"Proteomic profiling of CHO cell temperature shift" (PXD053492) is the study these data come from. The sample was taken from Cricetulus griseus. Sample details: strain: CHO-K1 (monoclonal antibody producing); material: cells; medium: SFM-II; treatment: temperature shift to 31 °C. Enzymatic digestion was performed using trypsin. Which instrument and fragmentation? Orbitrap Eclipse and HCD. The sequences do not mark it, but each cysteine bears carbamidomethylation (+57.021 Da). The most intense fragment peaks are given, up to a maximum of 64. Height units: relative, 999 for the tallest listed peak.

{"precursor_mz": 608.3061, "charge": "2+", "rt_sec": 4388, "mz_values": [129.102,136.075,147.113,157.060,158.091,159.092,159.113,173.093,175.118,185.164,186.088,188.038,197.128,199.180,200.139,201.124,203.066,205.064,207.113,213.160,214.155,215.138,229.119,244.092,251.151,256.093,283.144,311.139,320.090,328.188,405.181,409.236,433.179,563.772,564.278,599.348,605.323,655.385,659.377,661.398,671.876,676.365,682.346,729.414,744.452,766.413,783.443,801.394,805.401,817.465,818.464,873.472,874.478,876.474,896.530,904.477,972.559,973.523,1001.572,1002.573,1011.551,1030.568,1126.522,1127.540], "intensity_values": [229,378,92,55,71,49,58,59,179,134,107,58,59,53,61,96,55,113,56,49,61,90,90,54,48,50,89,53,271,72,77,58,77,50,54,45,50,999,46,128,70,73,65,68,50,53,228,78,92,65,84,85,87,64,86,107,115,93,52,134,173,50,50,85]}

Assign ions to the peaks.
175.118 (y(1)) | 655.385 (y(6)) | 783.443 (y(7)) | 896.530 (y(8)) | 1011.551 (y(9)) | 205.064 (b(2)) | 320.090 (b(3)) | 433.179 (b(4)) | 158.091 (y(1)-NH3) | 766.413 (y(7)-NH3) | 256.093 (b(3)-CH4SO) | 405.181 (a(4))

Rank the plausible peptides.
GM(ox)DLQPGNVLR
ID confidence: very strong
Runners-up: none close

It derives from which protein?
Leucine rich repeat containing 47 (A0A8C2M7L6), residues 401 to 411 (shared; other genes: 2).